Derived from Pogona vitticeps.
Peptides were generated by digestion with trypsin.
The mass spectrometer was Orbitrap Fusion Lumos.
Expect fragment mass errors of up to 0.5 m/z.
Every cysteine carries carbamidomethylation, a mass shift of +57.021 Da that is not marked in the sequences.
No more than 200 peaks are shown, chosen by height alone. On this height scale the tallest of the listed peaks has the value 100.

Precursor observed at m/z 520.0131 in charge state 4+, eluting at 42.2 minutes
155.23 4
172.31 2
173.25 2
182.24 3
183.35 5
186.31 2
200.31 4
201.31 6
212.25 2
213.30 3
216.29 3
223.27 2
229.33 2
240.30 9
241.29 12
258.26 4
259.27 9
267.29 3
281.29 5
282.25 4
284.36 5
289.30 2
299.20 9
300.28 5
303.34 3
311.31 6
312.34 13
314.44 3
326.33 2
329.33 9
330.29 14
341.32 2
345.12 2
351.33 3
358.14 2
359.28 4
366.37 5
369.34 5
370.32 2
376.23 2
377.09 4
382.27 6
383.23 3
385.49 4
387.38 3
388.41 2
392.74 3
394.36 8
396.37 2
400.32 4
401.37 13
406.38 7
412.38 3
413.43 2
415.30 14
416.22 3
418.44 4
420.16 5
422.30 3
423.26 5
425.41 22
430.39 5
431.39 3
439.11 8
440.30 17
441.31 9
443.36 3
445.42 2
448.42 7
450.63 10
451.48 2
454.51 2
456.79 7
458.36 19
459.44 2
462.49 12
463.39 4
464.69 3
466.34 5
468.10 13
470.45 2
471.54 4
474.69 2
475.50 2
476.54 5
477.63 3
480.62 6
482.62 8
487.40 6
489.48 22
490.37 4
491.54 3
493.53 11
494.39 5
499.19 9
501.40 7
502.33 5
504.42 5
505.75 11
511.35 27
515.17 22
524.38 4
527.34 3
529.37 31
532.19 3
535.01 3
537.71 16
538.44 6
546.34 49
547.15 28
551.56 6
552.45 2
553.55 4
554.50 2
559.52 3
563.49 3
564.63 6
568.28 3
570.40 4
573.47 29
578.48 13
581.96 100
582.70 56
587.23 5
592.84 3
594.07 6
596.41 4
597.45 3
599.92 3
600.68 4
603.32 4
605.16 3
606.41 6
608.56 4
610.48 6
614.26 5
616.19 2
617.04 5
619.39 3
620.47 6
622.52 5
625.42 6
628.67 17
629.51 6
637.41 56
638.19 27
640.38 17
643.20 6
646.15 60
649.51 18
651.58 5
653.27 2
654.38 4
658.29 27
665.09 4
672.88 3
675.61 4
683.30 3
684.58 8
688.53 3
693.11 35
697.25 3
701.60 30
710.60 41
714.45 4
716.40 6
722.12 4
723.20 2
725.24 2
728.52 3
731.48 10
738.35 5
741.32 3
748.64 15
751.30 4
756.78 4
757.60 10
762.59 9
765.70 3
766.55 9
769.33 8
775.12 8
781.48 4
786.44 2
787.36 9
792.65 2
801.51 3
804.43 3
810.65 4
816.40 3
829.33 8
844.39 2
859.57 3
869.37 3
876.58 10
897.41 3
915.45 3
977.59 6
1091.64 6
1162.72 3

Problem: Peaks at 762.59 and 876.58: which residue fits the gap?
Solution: A difference of 113.99 is observed; it matches asparagine (N), residue mass 114.04.

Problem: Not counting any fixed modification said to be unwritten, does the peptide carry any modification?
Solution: No, none.

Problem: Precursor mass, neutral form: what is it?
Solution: It comes to 2076.023 Da, via (m/z − 1.00728) × 4.

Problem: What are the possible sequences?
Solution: QAEEAEEQANTNLAKFRK - 0.99

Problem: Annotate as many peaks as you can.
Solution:
| m/z | ion |
|---|---|
| 303.34 | y2 |
| 329.33 | b3 |
| 440.30 | b4-H2O |
| 458.36 | b4 |
| 459.44 | b4 isotope |
| 489.48 | y8^2+ |
| 511.35 | b5-H2O or y13-H2O^3+ |
| 529.37 | b5 |
| 546.34 | y9^2+ |
| 578.48 | y4 |
| 581.96 | y10^2+ |
| 640.38 | b6-H2O |
| 646.15 | y11^2+ |
| 649.51 | y5 |
| 658.29 | b6 or b12^2+ |
| 701.60 | y12-H2O^2+ |
| 710.60 | y12^2+ |
| 762.59 | y6 |
| 769.33 | b7-H2O |
| 787.36 | b7 |
| 876.58 | y7 |
| 915.45 | b8 |
| 1162.72 | y10 |

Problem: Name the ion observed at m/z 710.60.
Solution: m/z 710.60 corresponds to y12^2+, i.e. the last 12 residues (EQANTNLAKFRK), charge 2+.

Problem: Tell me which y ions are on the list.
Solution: y2, y4, y5, y6, y7, y8, y9, y10, y11 and y12.

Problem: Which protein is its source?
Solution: Myosin-6 (LOC110087834, A0ABM5EJ37), residues 1883 to 1900.